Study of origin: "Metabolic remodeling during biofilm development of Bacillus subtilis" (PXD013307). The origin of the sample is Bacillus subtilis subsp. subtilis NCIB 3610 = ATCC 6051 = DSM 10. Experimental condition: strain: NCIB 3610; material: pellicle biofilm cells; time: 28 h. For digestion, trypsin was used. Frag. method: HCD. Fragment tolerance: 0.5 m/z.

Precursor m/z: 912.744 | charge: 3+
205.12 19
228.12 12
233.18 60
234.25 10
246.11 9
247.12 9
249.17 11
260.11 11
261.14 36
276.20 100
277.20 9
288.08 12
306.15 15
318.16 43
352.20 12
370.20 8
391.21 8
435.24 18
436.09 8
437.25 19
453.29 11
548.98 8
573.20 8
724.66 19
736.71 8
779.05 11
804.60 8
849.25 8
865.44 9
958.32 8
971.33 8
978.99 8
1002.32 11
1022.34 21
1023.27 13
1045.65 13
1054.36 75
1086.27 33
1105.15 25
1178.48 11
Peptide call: IFGFTPTNGMHNIHM[Oxidation]NQGNAM[Oxidation]DTR 0.65; or IFGFTPTNGM[Oxidation]HNIHMNQGNAM[Oxidation]DTR 0.20
The doubt is over which residue is modified.
Protein: Uncharacterized protein YukJ (yukJ, C0SPB1) | Organism: Bacillus subtilis | Measured neutral mass: 2735.210 Da
Interpreted peaks, assuming the first: 276.20: y2, 233.18: a2, 318.16: b3, 261.14: b2, 1086.27: y19++, 1022.34: y9, 724.66: y19+++, 437.25: a4, 1023.27: y9 isotope, 391.21: y3, 978.99: b17++